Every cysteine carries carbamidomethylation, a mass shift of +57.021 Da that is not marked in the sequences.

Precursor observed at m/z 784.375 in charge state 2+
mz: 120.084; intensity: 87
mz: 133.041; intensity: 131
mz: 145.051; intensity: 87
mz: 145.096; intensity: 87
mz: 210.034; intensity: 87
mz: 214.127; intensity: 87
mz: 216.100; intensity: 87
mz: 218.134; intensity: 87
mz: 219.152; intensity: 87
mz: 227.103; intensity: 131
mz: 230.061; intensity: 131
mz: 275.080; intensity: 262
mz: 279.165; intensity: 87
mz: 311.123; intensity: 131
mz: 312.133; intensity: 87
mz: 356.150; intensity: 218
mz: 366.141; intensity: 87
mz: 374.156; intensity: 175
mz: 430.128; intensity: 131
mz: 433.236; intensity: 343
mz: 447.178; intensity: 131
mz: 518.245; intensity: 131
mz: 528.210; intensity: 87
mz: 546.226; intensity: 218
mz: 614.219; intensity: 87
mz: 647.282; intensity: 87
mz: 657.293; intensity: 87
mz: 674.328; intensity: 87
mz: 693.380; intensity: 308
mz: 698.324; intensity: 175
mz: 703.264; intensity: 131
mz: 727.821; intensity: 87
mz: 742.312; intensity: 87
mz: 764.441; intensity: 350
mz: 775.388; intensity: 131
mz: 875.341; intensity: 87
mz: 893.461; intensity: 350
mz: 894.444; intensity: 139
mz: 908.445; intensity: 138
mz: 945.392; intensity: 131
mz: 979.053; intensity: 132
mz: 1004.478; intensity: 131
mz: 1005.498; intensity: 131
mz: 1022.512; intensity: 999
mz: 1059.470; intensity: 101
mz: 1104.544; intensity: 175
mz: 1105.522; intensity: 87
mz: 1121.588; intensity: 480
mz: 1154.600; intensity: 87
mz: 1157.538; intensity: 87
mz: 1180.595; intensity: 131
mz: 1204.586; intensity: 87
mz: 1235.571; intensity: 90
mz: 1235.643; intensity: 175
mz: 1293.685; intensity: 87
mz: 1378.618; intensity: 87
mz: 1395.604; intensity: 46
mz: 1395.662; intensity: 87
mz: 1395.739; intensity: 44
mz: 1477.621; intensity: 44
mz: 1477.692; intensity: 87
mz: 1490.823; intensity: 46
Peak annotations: 433.236 y4; 693.380 y6; 764.441 y7; 893.461 y8; 1022.512 y9; 1121.588 y10; 1235.643 y11; 1395.662 y12; 698.324 y12^2+; 546.226 b5; 875.341 b8; 1004.478 y9-H2O; 1005.498 y9-NH3; 1104.544 y10-NH3; 1378.618 y12-NH3; 430.128 b4-NH3; 528.210 b5-H2O; 145.096 a2; 275.080 int CN; 133.041 immonium C(cam)
Candidate: TACNVEEAFINTAK, almost certain
Matched intensity: 53%
Protein match: RAB2B, member RAS onco family (RAB2B, A0A8D0MP41)
Taxon: Sus scrofa
Observed mass: 1566.735 Da

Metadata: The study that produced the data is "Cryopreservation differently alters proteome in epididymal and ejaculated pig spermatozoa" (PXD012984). Derived from Sus scrofa domesticus. The sample: material: spermatozoa. For digestion, trypsin was used. Data acquired on TripleTOF 5600.